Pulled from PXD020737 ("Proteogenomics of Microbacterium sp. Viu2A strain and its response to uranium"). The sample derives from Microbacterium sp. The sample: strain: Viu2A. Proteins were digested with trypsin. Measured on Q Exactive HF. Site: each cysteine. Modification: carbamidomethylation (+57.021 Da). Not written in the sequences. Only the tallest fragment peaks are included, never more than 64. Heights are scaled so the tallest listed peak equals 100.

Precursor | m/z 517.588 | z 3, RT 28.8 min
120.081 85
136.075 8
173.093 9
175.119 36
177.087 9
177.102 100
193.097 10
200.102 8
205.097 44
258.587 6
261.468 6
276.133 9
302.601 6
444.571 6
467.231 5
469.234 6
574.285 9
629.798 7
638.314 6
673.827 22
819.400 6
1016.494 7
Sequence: GFAQNPANQRYER (0.90)
Calculated mass: 1549.7386 Da | Explained intensity: 83% | Cleavages seen: 4 of 12 | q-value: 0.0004 | Observed mass: 1549.742 Da
Peak assignments: imm F = 120.081, imm Y = 136.075, y1 = 175.119, a2 = 177.102, internal-AQ = 200.102, b2 = 205.097, b3 = 276.133, y9^2 = 574.285, y10-NH3^2 = 629.798, y10^2 = 638.314, y11^2 = 673.827, y8-NH3 = 1016.494